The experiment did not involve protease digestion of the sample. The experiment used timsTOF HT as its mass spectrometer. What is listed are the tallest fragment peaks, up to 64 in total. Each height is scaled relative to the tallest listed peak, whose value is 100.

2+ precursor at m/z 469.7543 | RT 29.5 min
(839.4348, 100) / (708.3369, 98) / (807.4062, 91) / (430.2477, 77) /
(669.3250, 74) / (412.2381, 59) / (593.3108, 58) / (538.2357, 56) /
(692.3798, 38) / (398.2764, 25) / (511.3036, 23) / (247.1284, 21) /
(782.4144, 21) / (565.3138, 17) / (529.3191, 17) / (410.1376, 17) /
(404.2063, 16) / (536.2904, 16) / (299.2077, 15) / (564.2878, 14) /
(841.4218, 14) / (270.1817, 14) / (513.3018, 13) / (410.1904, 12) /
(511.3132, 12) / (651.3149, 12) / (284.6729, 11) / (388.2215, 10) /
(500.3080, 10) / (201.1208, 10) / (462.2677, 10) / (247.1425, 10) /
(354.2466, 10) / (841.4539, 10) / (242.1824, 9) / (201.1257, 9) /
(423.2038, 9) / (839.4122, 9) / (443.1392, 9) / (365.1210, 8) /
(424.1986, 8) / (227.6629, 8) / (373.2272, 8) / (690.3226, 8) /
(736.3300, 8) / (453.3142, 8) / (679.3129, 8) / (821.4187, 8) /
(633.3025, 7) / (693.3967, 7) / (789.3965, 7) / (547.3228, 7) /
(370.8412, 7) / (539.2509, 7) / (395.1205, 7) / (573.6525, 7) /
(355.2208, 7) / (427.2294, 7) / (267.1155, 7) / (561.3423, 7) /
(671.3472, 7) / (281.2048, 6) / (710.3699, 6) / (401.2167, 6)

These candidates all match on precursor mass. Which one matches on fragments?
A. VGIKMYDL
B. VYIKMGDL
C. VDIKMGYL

Candidate A, VGIKMYDL.

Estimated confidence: 99%
Marked peaks: [(247.1284, "y2"), (410.1904, "y3"), (669.3250, "y5"), (782.4144, "y6"), (839.4348, "y7"), (270.1817, "b3"), (398.2764, "b4"), (529.3191, "b5"), (692.3798, "b6"), (807.4062, "b7"), (404.2063, "b7 2+"), (651.3149, "y5-H2O"), (821.4187, "y7-H2O"), (511.3036, "b5-H2O"), (789.3965, "b7-H2O"), (242.1824, "a3"), (299.2077, "int. GIK"), (373.2272, "int. IKM"), (410.1376, "int. MYD"), (423.2038, "int. KMY"), (430.2477, "int. GIKM"), (536.2904, "int. IKMY"), (538.2357, "int. KMYD")]